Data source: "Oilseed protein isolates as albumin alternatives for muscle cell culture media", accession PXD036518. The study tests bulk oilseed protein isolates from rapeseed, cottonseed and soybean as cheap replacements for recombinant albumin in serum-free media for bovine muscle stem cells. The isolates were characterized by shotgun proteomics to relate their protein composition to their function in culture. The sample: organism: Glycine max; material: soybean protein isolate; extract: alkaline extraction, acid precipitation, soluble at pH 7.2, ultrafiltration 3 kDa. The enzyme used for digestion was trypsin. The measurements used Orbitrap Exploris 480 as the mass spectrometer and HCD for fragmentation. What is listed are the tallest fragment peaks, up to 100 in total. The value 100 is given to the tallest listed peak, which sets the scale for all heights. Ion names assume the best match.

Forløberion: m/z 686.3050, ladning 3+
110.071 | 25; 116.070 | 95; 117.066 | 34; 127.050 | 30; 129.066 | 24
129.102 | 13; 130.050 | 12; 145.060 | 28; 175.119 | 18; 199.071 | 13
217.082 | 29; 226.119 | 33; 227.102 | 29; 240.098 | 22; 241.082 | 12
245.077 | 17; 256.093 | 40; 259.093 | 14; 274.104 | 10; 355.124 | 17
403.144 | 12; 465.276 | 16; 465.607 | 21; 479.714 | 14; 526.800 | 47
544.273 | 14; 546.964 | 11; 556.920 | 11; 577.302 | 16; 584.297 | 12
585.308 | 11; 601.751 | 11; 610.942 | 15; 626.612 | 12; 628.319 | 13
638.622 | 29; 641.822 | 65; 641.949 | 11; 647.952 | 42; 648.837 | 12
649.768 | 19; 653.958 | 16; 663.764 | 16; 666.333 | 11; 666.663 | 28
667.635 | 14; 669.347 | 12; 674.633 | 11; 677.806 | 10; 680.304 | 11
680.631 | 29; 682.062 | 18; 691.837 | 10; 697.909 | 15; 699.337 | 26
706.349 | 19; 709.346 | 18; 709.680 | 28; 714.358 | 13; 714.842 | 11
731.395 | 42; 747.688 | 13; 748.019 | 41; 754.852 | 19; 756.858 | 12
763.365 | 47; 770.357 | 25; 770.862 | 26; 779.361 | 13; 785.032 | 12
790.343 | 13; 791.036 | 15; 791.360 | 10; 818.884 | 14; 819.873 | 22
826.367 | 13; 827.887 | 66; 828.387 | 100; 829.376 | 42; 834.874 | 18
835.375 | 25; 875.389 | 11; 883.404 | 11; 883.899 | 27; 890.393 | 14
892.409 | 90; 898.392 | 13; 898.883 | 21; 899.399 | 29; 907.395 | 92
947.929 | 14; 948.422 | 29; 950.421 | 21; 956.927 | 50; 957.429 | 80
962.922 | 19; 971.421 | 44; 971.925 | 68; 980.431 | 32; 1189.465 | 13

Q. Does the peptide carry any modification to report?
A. No, none to report.

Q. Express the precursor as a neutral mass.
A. It comes to 2055.893 Da, via (m/z − 1.00728) × 3.

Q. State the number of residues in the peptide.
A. It has 17 residues.

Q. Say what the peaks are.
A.
110.071  imm(H)
116.070  y1
117.066  a2
127.050  b2-H2O
145.060  b2
199.071  int SE-H2O
217.082  int SE
226.119  y2-H2O
227.102  y2-NH3
241.082  int EE-H2O
245.077  int DE
256.093  b3-H2O
259.093  int EE
274.104  b3
403.144  b4
577.302  y9 2+
641.822  y10 2+
663.764  b11 2+
680.304  prec-H2O 3+
680.631  prec-NH3 3+
699.337  y11 2+
731.395  y6
754.852  y12-NH3 2+
763.365  y12 2+
790.343  b13 2+
818.884  y13-H2O 2+
827.887  y13 2+
828.387  y13 2+ iso1
883.404  y14-H2O 2+
883.899  y14-NH3 2+
892.409  y14 2+
898.392  b15-H2O 2+
898.883  b15-NH3 2+
907.395  b15 2+
947.929  y15-H2O 2+
948.422  y15-NH3 2+
956.927  y15 2+
957.429  y15 2+ iso1
962.922  b16-NH3 2+
971.421  b16 2+
971.925  b16 2+ iso1
1189.465  b10

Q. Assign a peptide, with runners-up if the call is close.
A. GSEEEQDEREHPRPHQP
Confidence in the match: 0.99

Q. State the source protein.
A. Beta-conglycinin alpha' subunit (CG-1, P11827, Glycine max), residues 136 to 152 (not unique: other genes encoding it, 2).